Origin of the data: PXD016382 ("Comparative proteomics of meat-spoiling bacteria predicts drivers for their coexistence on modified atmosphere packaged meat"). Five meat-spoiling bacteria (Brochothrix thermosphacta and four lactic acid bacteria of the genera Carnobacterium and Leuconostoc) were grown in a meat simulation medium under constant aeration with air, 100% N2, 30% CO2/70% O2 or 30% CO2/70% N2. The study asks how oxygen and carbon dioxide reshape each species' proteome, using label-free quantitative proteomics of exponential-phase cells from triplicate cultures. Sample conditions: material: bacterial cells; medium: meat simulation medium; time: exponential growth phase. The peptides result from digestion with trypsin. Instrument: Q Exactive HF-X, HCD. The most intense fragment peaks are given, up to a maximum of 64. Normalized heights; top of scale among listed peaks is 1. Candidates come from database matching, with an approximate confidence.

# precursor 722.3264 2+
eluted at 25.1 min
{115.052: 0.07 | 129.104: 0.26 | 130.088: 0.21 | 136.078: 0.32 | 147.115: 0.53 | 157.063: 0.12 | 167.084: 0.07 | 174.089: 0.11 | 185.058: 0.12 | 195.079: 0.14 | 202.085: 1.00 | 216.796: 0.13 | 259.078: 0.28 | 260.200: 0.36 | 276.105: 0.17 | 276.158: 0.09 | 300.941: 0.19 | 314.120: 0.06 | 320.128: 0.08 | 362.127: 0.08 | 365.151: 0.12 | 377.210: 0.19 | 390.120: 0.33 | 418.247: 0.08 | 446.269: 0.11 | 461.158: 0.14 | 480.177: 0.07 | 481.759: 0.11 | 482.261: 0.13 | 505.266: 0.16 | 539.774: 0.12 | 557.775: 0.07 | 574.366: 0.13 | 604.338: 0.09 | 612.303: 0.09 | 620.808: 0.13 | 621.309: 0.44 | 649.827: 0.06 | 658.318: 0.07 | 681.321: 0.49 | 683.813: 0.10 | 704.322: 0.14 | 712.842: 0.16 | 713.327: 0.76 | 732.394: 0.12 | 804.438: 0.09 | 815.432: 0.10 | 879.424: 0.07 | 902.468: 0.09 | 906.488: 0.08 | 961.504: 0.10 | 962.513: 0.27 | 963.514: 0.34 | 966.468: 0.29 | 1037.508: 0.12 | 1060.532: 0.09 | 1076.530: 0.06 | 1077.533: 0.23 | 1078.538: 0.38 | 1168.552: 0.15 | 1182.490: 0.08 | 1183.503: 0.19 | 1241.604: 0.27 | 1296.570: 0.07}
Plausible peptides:
  QM[Oxidation]MASM[Oxidation]QVQTEK - firm, 99%
Molecular formula: C56H98N16O22S3 | Calculated mass: 1442.6204 Da | Mass error: +12.4 ppm | Cleavages seen: 10 of 11 | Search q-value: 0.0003 | Protein match: UPF0154 protein RAK27_05755 (RAK27_05755, A0AAW9JWY2) | Protein positions: 62-73 | Species: Carnobacterium maltaromaticum | Residues whose order the peaks leave open: Q1-M2
Fragment ions: y1-H2O = 129.10, y1-NH3 = 130.09, y1 = 147.12, b2-NH3 = 259.08, b2 = 276.11, y2 = 276.16, y3 = 377.21, b3-NH3 = 390.12, b4-NH3 = 461.16, y4 = 505.27, y5 = 604.34, p-H2O++ = 713.33, y6 = 732.39, y7-CH4SO = 815.43, y7 = 879.42, y8-CH4SO = 902.47, y8 = 966.47, y9 = 1037.51, y10 = 1168.55
Probably mixed in: SNYDGTNDKGEIK, charge 2, m/z 720.84; its peaks: b2 = 202.09, y2 = 260.20, b3 = 365.15, y4 = 446.27, b4 = 480.18, y5 = 574.37, y9 = 961.50, y10 = 1076.53